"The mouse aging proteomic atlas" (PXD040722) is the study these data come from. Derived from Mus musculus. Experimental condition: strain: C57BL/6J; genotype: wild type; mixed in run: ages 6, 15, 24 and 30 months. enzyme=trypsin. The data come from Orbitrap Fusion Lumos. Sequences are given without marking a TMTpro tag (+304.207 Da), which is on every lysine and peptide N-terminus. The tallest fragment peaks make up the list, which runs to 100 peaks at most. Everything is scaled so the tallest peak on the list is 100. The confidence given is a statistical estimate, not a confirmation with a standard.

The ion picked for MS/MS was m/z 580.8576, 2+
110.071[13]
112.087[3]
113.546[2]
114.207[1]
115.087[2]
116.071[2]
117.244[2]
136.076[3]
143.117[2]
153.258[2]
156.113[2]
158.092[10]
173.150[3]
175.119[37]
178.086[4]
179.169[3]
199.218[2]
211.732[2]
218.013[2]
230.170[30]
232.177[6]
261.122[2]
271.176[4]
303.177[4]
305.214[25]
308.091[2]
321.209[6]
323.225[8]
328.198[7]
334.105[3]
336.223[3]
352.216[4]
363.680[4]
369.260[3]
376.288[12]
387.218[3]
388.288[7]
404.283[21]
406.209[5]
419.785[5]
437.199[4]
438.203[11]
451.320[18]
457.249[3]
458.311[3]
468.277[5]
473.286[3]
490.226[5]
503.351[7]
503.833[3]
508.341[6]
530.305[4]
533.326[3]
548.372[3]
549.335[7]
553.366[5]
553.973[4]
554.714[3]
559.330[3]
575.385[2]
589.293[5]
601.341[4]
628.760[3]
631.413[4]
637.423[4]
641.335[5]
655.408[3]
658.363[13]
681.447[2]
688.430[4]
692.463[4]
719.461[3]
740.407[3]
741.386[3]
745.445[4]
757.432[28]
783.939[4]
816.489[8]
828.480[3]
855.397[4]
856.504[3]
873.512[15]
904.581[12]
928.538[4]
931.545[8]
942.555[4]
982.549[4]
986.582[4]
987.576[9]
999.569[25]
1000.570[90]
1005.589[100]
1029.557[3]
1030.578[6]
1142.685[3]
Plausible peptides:
1. VVGAGGAGLR 0.99
Mods: only the fixed ones; Elemental formula: C44[13C]7H90N14[15N]2O14; Calculated mass: 1159.6998 Da; Bonds covered: 9 of 9; Source protein: Succinate dehydrogenase [ubiquinone] flavoprotein subunit, mitochondrial (Sdha, Q8K2B3); Residues: 66-75; Neutral mass: 1159.701 Da; Peptide ends: one end was not made by the enzyme; Residues whose order the peaks leave open: none
Fragment annotation: 175.12: y1+, 757.43: y9+, 305.21: cleaved tag, 404.28: b1+, 873.51: b8+, 658.36: y8+, 376.29: a1+, 158.09: y1-NH3+, 816.49: b7+, 328.20: y3-NH3+, 503.35: b2+, 641.34: y8-NH3+, 745.45: b6+, 530.31: y6+, 601.34: y7+, 688.43: b5+, 271.18: y2-NH3+, 631.41: b4+, 740.41: y9-NH3+, 112.09: immonium R-NH3, 473.29: y5+